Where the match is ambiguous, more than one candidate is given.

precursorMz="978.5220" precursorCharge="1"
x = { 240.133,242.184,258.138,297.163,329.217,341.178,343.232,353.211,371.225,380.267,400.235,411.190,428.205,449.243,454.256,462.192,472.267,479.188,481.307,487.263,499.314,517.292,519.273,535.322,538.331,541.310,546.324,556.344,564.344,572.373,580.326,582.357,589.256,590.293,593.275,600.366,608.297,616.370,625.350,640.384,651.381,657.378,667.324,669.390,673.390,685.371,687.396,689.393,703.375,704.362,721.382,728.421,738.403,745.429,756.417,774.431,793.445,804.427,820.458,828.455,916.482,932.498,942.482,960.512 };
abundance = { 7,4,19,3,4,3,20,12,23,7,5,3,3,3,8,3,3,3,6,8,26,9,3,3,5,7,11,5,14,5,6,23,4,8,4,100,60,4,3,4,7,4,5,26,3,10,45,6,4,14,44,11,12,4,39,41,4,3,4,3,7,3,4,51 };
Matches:
  GTVLKTSSW 99%
Modifications: none; Formula: C44H71N11O14; Precursor mass error: -3.5 ppm; Backbone bonds with an ion: 7 of 8; Taxon: Homo sapiens; Precursor neutral mass: 977.515 Da
Peak identities:
608.297,y5
721.382,y6
820.458,y7
258.138,b3
371.225,b4
499.314,b5
600.366,b6
687.396,b7
774.431,b8
462.192,y4-H2O
590.293,y5-H2O
703.375,y6-H2O
704.362,y6-NH3
353.211,b4-H2O
481.307,b5-H2O
582.357,b6-H2O
669.390,b7-H2O
756.417,b8-H2O
343.232,a4
572.373,a6
960.512,precursor-H2O
242.184,int. LK

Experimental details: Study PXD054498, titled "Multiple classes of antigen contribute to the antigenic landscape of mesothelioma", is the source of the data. Organism of origin: Homo sapiens. Sample details: material: pleural effusion cells; clinical group: epithelioid malignant pleural mesothelioma; extract: HLA class I peptides (W6/32 immunoprecipitation). Which protease was used? None; the peptides were measured undigested. Spectrometer: Bruker Daltonics timsTOF series.